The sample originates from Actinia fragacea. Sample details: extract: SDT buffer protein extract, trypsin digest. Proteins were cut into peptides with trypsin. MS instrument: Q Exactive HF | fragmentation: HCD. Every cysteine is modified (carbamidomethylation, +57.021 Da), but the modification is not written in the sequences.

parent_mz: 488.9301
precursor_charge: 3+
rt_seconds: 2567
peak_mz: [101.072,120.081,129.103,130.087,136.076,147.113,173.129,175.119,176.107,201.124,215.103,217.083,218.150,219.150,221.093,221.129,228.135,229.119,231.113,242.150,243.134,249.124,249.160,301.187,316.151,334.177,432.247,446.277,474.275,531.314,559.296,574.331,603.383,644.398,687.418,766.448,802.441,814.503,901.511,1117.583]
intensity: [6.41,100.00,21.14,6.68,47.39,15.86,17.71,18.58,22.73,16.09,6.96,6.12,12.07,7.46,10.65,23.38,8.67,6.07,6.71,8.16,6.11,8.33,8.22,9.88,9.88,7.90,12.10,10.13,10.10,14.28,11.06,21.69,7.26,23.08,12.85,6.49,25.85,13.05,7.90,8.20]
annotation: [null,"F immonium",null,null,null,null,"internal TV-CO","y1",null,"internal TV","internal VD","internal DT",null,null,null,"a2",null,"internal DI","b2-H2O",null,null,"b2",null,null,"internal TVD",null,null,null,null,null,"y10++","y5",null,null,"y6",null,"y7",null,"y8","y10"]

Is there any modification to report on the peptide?
None to report.

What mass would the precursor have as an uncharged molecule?
1463.768 Da, i.e. (m/z − 1.00728) × 3.

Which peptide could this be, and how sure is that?
FTVDTVDIGKVDR [firm]

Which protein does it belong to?
Uncharacterized protein LOC116290008 (LOC116290008, A0A6P8H8T6, Actinia tenebrosa), residues 251 to 263.

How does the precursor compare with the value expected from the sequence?
That is an error of +4.4 ppm, since the calculated m/z is 488.9279.

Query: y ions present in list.
y1, y5, y6, y7, y8 and y10.

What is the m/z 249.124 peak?
The peak at m/z 249.124 is b2: the first 2 residues (FT), charge 1+.